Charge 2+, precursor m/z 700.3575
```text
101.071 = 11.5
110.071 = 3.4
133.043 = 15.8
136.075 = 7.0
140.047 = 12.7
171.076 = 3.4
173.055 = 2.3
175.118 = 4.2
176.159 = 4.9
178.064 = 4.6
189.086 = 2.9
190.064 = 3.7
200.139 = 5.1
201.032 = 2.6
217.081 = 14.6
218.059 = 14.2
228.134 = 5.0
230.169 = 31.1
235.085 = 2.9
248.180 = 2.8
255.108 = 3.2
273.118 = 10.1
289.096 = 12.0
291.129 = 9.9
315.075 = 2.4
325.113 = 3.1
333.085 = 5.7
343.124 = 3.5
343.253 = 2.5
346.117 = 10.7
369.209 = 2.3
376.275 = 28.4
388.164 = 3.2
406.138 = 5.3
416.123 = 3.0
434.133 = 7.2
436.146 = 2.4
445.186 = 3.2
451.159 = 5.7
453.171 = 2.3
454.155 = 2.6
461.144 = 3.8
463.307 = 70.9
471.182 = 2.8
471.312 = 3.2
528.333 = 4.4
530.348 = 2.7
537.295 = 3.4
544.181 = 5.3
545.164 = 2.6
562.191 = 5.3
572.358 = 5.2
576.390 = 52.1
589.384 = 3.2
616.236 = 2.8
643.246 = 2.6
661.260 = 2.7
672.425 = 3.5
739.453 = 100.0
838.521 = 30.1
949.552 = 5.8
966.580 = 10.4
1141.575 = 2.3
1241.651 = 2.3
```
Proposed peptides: {"TDGC(+57.02)QVYLSK(+229.16)": 0.99}
Modified residues: carbamidomethylation on C4 and a TMT 6/10/11-plex tag on K10 | Elemental formula: C57[13C]4H99N14[15N]O20S | Monoisotopic mass: 1398.7016 Da | Mass error: -0.8 ppm | Share of listed intensity explained: 79% | Bonds covered: 7 of 9 | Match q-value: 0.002 | Protein: Adenylyl cyclase-associated protein (NEMVEDRAFT_v1g161560, A7RQH5) | Measured neutral mass: 1398.700 Da | Order not shown by the fragments: T1-D2, G3-C4
Fragment assignments: 101.071: Imm-Q | 133.043: Imm-C(cam) | 136.075: Imm-Y | 173.055: int(DG) | 189.086: a_2 | 190.064: int(GC(+57.02)-CO) | 200.139: int(QV-CO) | 217.081: b_2 | 218.059: int(GC(+57.02)) | 228.134: int(QV) | 230.169: tag ion | 289.096: int(C(+57.02)Q) | 333.085: int(DGC(+57.02)) | 346.117: int(GC(+57.02)Q) | 376.275: y_1 | 388.164: int(C(+57.02)QV) | 406.138: a_4 | 416.123: b_4-H2O | 434.133: b_4 | 445.186: int(GC(+57.02)QV) | 461.144: int(DGC(+57.02)Q) | 463.307: y_2 | 544.181: b_5-H2O | 545.164: b_5-NH3 | 562.191: b_5 | 576.390: y_3 | 643.246: b_6-H2O | 661.260: b_6 | 739.453: y_4 | 838.521: y_5 | 949.552: y_6-NH3 | 966.580: y_6

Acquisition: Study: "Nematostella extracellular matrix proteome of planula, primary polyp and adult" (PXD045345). Material from Nematostella vectensis was analysed. Cleaved with trypsin. Instrument of acquisition: Q Exactive.